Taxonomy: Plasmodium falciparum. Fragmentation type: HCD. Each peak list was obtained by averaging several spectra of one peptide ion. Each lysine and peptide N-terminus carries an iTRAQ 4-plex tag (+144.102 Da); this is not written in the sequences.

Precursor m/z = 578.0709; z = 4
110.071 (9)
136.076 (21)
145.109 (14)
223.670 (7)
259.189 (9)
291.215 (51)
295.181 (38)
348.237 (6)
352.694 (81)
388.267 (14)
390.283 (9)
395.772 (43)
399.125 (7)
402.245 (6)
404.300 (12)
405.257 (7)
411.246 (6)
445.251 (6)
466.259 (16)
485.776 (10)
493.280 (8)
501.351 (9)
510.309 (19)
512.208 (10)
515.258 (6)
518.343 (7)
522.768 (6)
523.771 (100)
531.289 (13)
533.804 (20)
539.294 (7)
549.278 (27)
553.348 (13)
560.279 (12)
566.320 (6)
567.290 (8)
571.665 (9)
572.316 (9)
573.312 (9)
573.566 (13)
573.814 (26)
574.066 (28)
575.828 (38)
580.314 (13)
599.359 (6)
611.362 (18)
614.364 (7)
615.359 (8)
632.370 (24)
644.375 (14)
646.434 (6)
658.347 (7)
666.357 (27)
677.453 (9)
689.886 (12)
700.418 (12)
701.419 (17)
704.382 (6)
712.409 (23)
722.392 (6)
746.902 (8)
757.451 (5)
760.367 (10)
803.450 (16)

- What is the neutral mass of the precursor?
  The neutral mass is 2308.254 Da, from (m/z − 1.00728) × 4.

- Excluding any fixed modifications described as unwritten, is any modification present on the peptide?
  No, none to report.

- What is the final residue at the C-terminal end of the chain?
  The residue is lysine (K).

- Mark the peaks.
  145.109 → intact tag
291.215 → y1
295.181 → b3^2+
352.694 → b4^2+
395.772 → y4^2+
466.259 → b6^2+
510.309 → y6^2+
515.258 → b7-NH3^2+
523.771 → b7^2+
573.566 → parent-H2O^4+
573.814 → parent-NH3^4+
574.066 → parent-NH3^4+ iso1
575.828 → y7^2+
580.314 → b8^2+
615.359 → internal DLNK
632.370 → y8^2+
677.453 → y3
689.886 → y9^2+
704.382 → b4
746.902 → y10^2+
760.367 → b11^2+
803.450 → y11^2+

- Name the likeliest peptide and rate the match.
  #1 GKDDINDIMNDLNKK: very strong, 99%